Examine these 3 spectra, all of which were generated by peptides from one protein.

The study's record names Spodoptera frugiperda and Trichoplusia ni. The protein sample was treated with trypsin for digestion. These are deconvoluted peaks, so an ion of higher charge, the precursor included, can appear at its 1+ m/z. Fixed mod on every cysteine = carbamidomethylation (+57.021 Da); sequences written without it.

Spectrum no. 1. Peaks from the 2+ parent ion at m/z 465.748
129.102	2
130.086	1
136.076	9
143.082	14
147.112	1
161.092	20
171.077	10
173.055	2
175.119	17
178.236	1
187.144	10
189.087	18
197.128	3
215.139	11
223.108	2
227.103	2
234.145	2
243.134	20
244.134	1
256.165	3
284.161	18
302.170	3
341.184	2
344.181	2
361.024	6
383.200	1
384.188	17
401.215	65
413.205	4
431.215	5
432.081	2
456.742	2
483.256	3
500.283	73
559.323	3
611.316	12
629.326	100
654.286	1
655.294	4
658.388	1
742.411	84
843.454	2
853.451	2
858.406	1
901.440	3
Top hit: STLEVPER
Match confidence: confident, 99%
Fragment matches:
ion	m/z
y5	629.33
y6	742.41
y4	500.28
y3	401.22
int. LE	243.13
a2	161.09
b3-H2O	284.16
b2	189.09
y1	175.12
y3-NH3	384.19
y5-H2O	611.32
int. TL	215.14
int. TL-CO	187.14
b2-H2O	171.08
b4	431.22
b4-H2O	413.21
b3	302.17
int. VP	197.13
y4-NH3	483.26
int. TLE	344.18
y7	843.45
int. PE	227.10
p-H2O^2	456.74

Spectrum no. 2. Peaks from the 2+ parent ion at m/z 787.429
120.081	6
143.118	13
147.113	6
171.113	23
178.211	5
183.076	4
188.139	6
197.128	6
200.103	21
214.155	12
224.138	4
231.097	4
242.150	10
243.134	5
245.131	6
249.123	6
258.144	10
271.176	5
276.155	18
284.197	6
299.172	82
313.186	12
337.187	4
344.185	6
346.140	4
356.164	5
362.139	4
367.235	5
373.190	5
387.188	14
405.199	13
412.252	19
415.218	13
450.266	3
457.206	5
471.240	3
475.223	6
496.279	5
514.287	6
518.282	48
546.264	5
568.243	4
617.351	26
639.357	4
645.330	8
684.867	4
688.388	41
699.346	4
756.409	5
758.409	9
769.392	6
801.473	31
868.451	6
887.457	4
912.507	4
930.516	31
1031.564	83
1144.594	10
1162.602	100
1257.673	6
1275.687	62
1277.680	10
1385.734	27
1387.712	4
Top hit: VAQLMTEIAVLEEK
Match confidence: confident, 99%
Fragment matches:
ion	m/z
y10	1162.60
y9	1031.56
b3	299.17
y11	1275.69
y4	518.28
y6	688.39
y8	930.52
y7	801.47
y12-H2O	1385.73
y5	617.35
b2	171.11
int. AQ	200.10
b4	412.25
y2	276.16
y3-H2O	387.19
int. TEIA	415.22
y3	405.20
a2	143.12
int. QL-CO	214.16
int. AQL	313.19
int. QL	242.15
y2-H2O	258.14
y10-H2O	1144.59
y1	147.11
int. LM	245.13
int. IAV	284.20
int. LMTE	475.22
y11-H2O	1257.67
int. TEI	344.19
a3	271.18
int. QLM	373.19
int. EI	243.13
int. TE	231.10
y8-H2O	912.51
int. MTE	362.14

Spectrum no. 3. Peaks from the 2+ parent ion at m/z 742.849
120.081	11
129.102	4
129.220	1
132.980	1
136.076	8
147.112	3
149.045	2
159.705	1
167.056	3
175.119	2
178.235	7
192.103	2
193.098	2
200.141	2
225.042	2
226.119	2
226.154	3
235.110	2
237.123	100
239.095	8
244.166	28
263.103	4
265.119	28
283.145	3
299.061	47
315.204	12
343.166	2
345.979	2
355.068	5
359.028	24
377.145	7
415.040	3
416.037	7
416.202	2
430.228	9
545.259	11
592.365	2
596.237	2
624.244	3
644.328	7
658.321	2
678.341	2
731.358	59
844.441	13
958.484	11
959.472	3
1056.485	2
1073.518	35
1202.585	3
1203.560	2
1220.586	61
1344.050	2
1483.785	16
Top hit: TYFDNLSVDDAPK
Match confidence: confident, 99%
Fragment matches:
ion	m/z
a2	237.12
y11	1220.59
y7	731.36
y10	1073.52
y2	244.17
b2	265.12
y8	844.44
y3	315.20
y9	958.48
imm. F	120.08
y5	545.26
y4	430.23
imm. Y	136.08
int. FDN	377.15
y6	644.33
int. FD	263.10
y1-H2O	129.10
y1	147.11
y11-H2O	1202.59
y2-H2O	226.15
y11-NH3	1203.56
int. FD-CO	235.11
y10-NH3	1056.49

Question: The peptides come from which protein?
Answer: Kinesin-like protein KIF20B isoform X1 (LOC113499871, A0A7E5W7P1, Trichoplusia ni).

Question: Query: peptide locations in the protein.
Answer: VAQLMTEIAVLEEK (572-585), STLEVPER (858-865), TYFDNLSVDDAPK (1053-1065).

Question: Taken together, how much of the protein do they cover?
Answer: Of 1462 residues, they cover 35 (2%).